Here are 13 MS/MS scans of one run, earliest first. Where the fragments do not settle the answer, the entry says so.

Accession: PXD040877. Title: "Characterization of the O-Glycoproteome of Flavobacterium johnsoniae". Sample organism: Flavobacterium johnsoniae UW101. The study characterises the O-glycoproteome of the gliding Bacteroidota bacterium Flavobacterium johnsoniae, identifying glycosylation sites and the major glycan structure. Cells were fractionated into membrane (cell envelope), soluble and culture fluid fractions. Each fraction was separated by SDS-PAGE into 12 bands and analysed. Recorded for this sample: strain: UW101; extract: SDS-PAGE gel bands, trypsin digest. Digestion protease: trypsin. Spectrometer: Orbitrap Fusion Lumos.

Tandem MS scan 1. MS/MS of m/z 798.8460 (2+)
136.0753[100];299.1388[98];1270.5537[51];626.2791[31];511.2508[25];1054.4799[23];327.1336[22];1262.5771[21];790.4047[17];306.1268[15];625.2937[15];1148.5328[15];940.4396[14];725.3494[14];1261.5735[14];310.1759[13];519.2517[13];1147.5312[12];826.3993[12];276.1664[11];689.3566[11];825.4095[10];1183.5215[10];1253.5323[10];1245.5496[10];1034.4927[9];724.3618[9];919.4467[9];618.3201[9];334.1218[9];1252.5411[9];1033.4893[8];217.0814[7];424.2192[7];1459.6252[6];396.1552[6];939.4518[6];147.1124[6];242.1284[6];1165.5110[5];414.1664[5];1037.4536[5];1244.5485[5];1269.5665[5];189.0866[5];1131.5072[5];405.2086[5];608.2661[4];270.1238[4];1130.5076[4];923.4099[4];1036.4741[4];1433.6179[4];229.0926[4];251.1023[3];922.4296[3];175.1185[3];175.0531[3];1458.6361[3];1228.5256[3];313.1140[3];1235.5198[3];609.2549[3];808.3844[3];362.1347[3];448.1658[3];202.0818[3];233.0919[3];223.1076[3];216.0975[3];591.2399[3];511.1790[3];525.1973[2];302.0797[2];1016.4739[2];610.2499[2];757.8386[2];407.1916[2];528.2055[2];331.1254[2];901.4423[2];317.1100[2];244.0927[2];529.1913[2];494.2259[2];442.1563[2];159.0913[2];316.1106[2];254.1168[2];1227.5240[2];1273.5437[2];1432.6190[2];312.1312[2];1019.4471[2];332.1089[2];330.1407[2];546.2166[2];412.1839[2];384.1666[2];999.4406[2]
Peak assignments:
mz,ion
136.0753,Imm-Y
147.1124,y1
189.0866,int SE-CO
202.0818,int SN
216.0975,int NT
217.0814,int SE
223.1076,int YS-CO
229.0926,int NN
233.0919,int YS-H2O
244.0927,int EN
251.1023,int YS
299.1388,a2
310.1759,y2
312.1312,int NNT-H2O
313.1140,int SEN-H2O
317.1100,int N[Deamidated]SN
327.1336,b2
330.1407,int NNT
331.1254,int SEN
396.1552,b3-H2O
407.1916,y3-NH3
414.1664,b3
424.2192,y3
494.2259,y4-NH3
511.2508,y4
525.1973,b4-H2O
608.2661,y5-H2O
609.2549,y5-NH3
626.2791,y5
725.3494,y6
808.3844,y7-H2O
826.3993,y7
922.4296,y8-H2O
923.4099,y8-NH3
940.4396,y8
1036.4741,y9-H2O
1037.4536,y9-NH3
1054.4799,y9
1165.5110,y10-H2O
1183.5215,y10
1252.5411,y11-H2O
1253.5323,y11-NH3
1270.5537,y11
1433.6179,y12
Matches:
1. YYSENNTVN[Deamidated]SNYK (favoured, 65%)
2. YYSENN[Deamidated]TVNSNYK (outside chance, 25%)
3. YYSEN[Deamidated]NTVNSNYK (outside chance, 5%)

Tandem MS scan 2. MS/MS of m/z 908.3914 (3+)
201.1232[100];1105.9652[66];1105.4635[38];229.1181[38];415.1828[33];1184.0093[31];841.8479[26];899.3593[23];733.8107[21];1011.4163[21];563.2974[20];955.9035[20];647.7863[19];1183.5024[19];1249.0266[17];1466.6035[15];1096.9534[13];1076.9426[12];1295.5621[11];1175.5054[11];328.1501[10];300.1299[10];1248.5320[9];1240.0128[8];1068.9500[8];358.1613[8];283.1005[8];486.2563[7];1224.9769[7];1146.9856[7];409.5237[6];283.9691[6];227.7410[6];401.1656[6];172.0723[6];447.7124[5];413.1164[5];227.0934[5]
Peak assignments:
mz,ion
172.0723,int GN
201.1232,a2
229.1181,b2
300.1299,int GNQ
358.1613,b3
415.1828,b4
563.2974,y4
647.7863,y11++
733.8107,y13++
841.8479,y15++
899.3593,y16++
955.9035,y17++
1011.4163,y18-NH3++
1096.9534,y20-NH3++
1105.4635,y20++
1105.9652,y20++ M+1
1183.5024,y22++
1184.0093,y22++ M+1
1224.9769,b23++
1295.5621,y24-H2O++
1466.6035,y13
Matches:
1. DIEGVGNQLDTDGDGRGDAC[Carbamidomethyl]DNC[Propionamide]KK (favoured, 70%)

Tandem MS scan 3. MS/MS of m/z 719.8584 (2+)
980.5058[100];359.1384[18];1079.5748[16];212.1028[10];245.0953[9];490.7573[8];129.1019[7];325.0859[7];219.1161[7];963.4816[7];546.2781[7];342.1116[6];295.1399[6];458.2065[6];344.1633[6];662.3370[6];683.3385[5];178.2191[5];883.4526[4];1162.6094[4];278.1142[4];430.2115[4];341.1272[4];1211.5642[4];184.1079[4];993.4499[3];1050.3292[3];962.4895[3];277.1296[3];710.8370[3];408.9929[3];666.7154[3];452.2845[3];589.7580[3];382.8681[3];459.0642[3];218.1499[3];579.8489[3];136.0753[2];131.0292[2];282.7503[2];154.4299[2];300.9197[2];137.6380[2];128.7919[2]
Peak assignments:
mz,ion
184.1079,a2
212.1028,b2
245.0953,int PM[Oxidation]
295.1399,b3-CH4SO
341.1272,b3-H2O
342.1116,b3-NH3
344.1633,int PM[Oxidation]V
359.1384,b3
430.2115,a4
458.2065,b4
490.7573,y8++
546.2781,y4
662.3370,y11++
683.3385,y5
710.8370,precursor-NH3++
883.4526,y7
962.4895,y8-H2O
980.5058,y8
1079.5748,y9
1162.6094,y10-CH4SO
Matches:
1. NPM[Oxidation]VPTVHANWR with an M+1 precursor (secure, 99%)
Calculated monoisotopic mass: 1436.6983 Da
Explained intensity: 72%
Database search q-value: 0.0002
Stretches of unproven order: T6-V7, A9-R12

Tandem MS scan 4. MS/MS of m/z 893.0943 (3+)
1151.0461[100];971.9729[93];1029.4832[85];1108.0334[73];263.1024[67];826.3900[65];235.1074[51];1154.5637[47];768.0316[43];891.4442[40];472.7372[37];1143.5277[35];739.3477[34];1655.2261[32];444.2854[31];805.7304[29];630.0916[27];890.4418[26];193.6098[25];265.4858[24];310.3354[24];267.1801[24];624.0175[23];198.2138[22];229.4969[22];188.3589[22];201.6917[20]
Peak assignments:
mz,ion
235.1074,a2
263.1024,b2
472.7372,y8++
826.3900,y14++
890.4418,y15++
971.9729,y16++
1029.4832,y17++
1151.0461,y20++
Matches:
1. DFISGVDYKYNTITDAQNRNEGR with an M+1 precursor (probable, 90%)
Calculated monoisotopic mass: 2675.2576 Da
Explained intensity: 47%
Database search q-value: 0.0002
Stretches of unproven order: D1-F2, S4-V6, Y10-D15, A16-R23

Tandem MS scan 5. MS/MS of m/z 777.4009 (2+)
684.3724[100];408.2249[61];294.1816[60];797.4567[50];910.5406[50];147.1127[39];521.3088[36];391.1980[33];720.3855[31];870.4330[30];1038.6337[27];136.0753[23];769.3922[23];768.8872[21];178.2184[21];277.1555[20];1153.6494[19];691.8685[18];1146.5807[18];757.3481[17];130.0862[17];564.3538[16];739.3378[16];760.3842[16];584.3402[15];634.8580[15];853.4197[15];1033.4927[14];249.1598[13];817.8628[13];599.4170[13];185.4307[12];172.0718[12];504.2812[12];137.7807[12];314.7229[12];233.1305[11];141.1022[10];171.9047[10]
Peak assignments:
mz,ion
130.0862,y1-NH3
136.0753,Imm-Y
147.1127,y1
172.0718,b2
277.1555,y2-NH3
294.1816,y2
391.1980,y3-NH3
408.2249,y3
504.2812,y4-NH3
521.3088,y4
684.3724,y5
691.8685,y11++
720.3855,y12++
739.3378,b7-H2O
757.3481,b7
768.8872,precursor-NH3++
769.3922,precursor-NH3++ M+1
797.4567,y6
870.4330,b8
910.5406,y7
1033.4927,b9
1038.6337,y8
1146.5807,b10
Matches:
1. NGNN[Deamidated]DKLIYLNFK (favoured, 75%)
2. NGN[Deamidated]NDKLIYLNFK (outside chance, 20%)

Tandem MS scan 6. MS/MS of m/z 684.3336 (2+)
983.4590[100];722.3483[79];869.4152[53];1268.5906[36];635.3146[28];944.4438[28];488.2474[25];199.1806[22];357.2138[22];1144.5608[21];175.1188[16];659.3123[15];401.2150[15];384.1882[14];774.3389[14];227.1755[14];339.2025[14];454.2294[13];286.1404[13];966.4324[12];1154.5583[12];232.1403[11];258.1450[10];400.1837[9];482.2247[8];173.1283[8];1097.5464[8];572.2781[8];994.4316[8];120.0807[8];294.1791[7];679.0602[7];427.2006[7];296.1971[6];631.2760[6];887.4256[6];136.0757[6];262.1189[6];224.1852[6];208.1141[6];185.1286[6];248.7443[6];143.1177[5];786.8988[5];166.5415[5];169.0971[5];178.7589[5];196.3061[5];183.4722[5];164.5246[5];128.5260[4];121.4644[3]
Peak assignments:
mz,ion
120.0807,Imm-F
175.1188,y1
262.1189,int NF
286.1404,int N[Deamidated]GI
384.1882,y3-NH3
400.1837,int N[Deamidated]GIN
401.2150,y3
482.2247,b5-NH3
488.2474,y4
635.3146,y5
722.3483,y6
869.4152,y7
966.4324,y8-NH3
983.4590,y8
1268.5906,y11
Matches:
1. VN[Deamidated]GINFSFSPER (secure, 98%)
Calculated monoisotopic mass: 1366.6517 Da
Explained intensity: 55%
Stretches of unproven order: N2-I4, P10-E11

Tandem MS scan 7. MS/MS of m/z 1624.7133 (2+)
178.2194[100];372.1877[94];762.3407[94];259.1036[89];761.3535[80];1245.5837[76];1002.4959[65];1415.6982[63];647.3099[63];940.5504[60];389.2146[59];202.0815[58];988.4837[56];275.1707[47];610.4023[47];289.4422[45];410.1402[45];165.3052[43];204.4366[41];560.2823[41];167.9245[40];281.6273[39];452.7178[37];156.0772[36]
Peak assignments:
mz,ion
202.0815,b2
259.1036,b3
275.1707,y2
372.1877,b4
389.2146,y3
560.2823,y5
647.3099,y6
761.3535,y7
988.4837,y10
Matches:
1. NSGLYM[Oxidation]DVWNSSMSNGSGINQGGLNSGNNQK with an M+2 precursor (uncertain, 40%)
2. NSGLYMDVWNSSM[Oxidation]SNGSGINQGGLNSGNNQK with an M+2 precursor (outside chance, 25%)
3. NSGLYMDVW[Oxidation]NSSMSNGSGINQGGLNSGNNQK with an M+2 precursor (outside chance, 10%)
4. NSGLYM[Oxidation]DVWNSSMSN[Deamidated]GSGINQGGLNSGNNQK with an M+1 precursor (outside chance, 5%)

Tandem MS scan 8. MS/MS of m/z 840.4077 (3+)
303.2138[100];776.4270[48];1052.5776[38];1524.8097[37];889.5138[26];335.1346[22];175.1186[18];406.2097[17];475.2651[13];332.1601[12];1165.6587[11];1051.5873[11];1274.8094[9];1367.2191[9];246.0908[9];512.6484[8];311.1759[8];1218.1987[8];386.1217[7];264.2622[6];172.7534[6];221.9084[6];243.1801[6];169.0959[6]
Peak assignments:
mz,ion
175.1186,y1
303.2138,y2
335.1346,b4
475.2651,y4
776.4270,y7
889.5138,y8
1052.5776,y9
1165.6587,y10
1524.8097,y13
Matches:
1. GGYGVTGNDSSPDFLYLSTIGN[Deamidated]KR (probable, 90%)
Calculated monoisotopic mass: 2518.1976 Da
Explained intensity: 71%
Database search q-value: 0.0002
Stretches of unproven order: G1-G4, V5-S11, P12-F14, S18-I20, G21-N22

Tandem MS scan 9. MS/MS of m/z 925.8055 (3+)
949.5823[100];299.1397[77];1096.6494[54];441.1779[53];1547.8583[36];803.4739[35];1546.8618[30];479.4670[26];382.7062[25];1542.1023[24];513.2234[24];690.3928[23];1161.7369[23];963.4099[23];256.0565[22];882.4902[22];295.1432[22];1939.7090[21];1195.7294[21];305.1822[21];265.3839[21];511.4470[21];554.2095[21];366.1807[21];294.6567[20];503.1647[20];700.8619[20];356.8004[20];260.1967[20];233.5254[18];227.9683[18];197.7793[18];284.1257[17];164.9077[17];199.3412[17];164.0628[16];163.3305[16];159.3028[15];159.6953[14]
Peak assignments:
mz,ion
260.1967,y2
299.1397,a2
441.1779,b3
554.2095,b4-H2O
690.3928,int PLTHQL
949.5823,y8
1096.6494,y9
1195.7294,y10
1546.8618,y13
1547.8583,y13 M+1
Matches:
1. YYNMQLNATQYTSVFPLTHQLIK with an M+2 precursor (favoured, 80%)
2. YYNMQLN[Deamidated]ATQYTSVFPLTHQLIK with an M+1 precursor (outside chance, 5%)

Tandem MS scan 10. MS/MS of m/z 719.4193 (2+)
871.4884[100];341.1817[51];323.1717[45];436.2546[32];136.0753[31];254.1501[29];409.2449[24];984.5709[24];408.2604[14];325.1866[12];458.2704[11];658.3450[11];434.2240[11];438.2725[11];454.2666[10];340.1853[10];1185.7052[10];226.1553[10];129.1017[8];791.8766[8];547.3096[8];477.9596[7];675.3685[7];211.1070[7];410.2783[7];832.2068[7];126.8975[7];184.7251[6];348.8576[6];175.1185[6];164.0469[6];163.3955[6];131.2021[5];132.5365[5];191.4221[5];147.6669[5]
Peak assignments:
mz,ion
129.1017,y1-H2O
226.1553,a2
254.1501,b2
323.1717,b3-H2O
325.1866,int PVQ
341.1817,b3
434.2240,y4
438.2725,int IPVQ
454.2666,b4
547.3096,y5
658.3450,y6-NH3
675.3685,y6
871.4884,y8
984.5709,y9
Matches:
1. [Delta:H(2)C(2)]-INSLIPVQIGTEK (probable, 90%)
Calculated monoisotopic mass: 1436.8239 Da
Explained intensity: 60%
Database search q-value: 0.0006
Stretches of unproven order: I1-N2, P6-V7, G10-K13

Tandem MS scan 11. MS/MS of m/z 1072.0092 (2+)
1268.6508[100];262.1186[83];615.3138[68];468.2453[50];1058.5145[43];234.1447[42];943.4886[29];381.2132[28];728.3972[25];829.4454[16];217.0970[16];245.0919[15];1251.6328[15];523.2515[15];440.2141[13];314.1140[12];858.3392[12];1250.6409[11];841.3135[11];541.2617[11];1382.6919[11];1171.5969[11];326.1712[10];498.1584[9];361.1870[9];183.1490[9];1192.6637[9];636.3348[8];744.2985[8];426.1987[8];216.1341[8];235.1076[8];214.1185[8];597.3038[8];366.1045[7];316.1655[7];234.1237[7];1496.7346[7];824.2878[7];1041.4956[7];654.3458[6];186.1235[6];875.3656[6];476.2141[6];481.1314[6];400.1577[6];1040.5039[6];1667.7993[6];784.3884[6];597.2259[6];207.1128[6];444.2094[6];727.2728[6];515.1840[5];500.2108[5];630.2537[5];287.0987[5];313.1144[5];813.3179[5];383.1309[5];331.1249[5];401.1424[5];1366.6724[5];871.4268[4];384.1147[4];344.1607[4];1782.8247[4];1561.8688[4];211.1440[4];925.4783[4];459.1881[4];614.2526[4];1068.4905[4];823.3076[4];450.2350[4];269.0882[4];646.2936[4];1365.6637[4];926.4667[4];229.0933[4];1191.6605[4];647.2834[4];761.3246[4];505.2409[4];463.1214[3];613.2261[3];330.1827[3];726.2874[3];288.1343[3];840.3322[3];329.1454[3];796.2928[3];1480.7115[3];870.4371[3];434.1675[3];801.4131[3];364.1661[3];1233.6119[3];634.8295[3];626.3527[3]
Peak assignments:
mz,ion
183.1490,int PI-CO
186.1235,int NV-CO
207.1128,int FS-CO
211.1440,int PI
214.1185,int NV
216.1341,y2-H2O
217.0970,int FS-H2O
229.0933,int NN
234.1237,a2
234.1447,y2
235.1076,int FS
245.0919,b2-NH3
262.1186,b2
287.0987,int N[Deamidated]GN
313.1144,int DNT-H2O
326.1712,int PID
329.1454,int NVN[Deamidated]
331.1249,int DNT
344.1607,b3-NH3
361.1870,b3
381.2132,y3
400.1577,int GNNN
401.1424,int N[Deamidated]GNN
440.2141,int NPID
444.2094,int IDNT
450.2350,y4-H2O
459.1881,b4-NH3
468.2453,y4
476.2141,b4
541.2617,int PIDNT
597.3038,y5-H2O
615.3138,y5
630.2537,b6-NH3
634.8295,y11++
647.2834,b6
654.3458,int PIDNTI
728.3972,y6
744.2985,b7-NH3
761.3246,b7
829.4454,y7
858.3392,b8-NH3
875.3656,b8
925.4783,y8-H2O
926.4667,y8-NH3
943.4886,y8
1040.5039,y9-H2O
1041.4956,y9-NH3
1058.5145,y9
1171.5969,y10
1250.6409,y11-H2O
1251.6328,y11-NH3
1268.6508,y11
1365.6637,y12-NH3
1366.6724,y12-NH3 M+1
1382.6919,y12
1496.7346,y13
1667.7993,y15
1782.8247,y16
Matches:
1. FNVN[Deamidated]GNNNPIDNTIFSFSK (secure, 99%)
Calculated monoisotopic mass: 2142.0018 Da
Explained intensity: 79%
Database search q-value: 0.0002
Stretches of unproven order: F1-N2, G5-N6, S18-K19

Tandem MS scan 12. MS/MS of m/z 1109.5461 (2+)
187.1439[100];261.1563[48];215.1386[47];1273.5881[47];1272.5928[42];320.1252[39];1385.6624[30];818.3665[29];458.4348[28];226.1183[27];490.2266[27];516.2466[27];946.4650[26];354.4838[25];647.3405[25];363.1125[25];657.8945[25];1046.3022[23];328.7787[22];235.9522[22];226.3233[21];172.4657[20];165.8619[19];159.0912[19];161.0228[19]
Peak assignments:
mz,ion
159.0912,Imm-W
187.1439,a2
215.1386,b2
261.1563,y2
320.1252,int FDG
490.2266,y4
516.2466,b5-H2O
647.3405,b6
818.3665,y7
946.4650,y8
1272.5928,y10
1273.5881,y10 M+1
1385.6624,y11
Matches:
1. TLFDGLWLYYKDNVNN[Deamidated]NK (probable, 85%)
Calculated monoisotopic mass: 2217.0742 Da
Explained intensity: 65%
Stretches of unproven order: T1-L2, F3-L6, D12-V14, N15-N16, N17-K18

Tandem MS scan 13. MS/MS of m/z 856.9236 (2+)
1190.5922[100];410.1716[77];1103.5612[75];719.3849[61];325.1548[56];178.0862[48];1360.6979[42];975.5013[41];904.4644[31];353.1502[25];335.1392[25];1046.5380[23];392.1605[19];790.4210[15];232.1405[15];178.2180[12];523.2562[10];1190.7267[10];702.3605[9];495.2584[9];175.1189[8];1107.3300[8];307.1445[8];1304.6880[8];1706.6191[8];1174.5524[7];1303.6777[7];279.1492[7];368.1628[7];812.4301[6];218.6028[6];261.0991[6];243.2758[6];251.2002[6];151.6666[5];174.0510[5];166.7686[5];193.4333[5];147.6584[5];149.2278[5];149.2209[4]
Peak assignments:
mz,ion
175.1189,y1
178.0862,a1
232.1405,y2
325.1548,a2
335.1392,b2-H2O
353.1502,b2
392.1605,b3-H2O
410.1716,b3
495.2584,a4
523.2562,b4
702.3605,y6-NH3
719.3849,y6
790.4210,y7
904.4644,y8
975.5013,y9
1046.5380,y10
1103.5612,y11
1190.5922,y12
1303.6777,y13
1304.6880,y13 M+1
1360.6979,y14
Matches:
1. [Acetyl]-YFGLSGAANAPYNLGR (favoured, 65%)